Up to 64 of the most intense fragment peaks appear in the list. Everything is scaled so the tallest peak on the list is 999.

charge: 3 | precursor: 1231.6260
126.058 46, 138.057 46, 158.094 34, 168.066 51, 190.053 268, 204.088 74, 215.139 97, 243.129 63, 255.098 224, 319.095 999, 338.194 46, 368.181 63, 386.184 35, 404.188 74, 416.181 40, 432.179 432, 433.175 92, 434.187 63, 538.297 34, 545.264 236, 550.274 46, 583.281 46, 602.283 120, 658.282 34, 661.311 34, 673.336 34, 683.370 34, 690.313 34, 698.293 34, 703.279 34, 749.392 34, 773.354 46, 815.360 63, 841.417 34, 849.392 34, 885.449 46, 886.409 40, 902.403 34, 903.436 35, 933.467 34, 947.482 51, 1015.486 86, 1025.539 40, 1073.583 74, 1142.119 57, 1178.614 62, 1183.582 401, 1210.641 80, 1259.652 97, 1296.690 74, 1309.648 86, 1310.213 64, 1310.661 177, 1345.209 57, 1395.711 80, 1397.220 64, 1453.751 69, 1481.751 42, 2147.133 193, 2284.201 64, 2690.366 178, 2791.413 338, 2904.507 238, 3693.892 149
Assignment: (ac)-M(ox)ELLGSTLTATYAHPRPTPTSLLPAISTMASSYR
Confidence in the match: 90%
Mods: acetylation on the N-terminus and oxidation on M1
Elemental formula: C162H262N42O52S2
Monoisotopic mass: 3691.8590 Da
Mass error: -0.8 ppm
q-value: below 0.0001
Precursor neutral mass: 3691.856 Da
Stretches of unproven order: S6-L8, T11-H14, P15-L23, P24-A25, T28-M29, A30-R34
Fragment ions:
158.094 y1-NH3
190.053 b1
215.139 int TL
255.098 b2-CH4SO
319.095 b2
368.181 b3-CH4SO
404.188 a3
432.179 b3
545.264 b4
583.281 y5
602.283 b5
815.360 y7
885.449 b8-H2O
902.403 y8
903.436 b8
1015.486 y9
1073.583 y20++
1183.582 y11
1309.648 y24++
1345.209 y25++
1395.711 y26++
1481.751 b28-NH3++

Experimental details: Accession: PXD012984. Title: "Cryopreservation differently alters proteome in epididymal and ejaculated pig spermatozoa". This sample is of Sus scrofa domesticus origin. Recorded for this sample: material: spermatozoa. The proteins had been digested by trypsin. The mass spectrometer used for acquisition was TripleTOF 5600.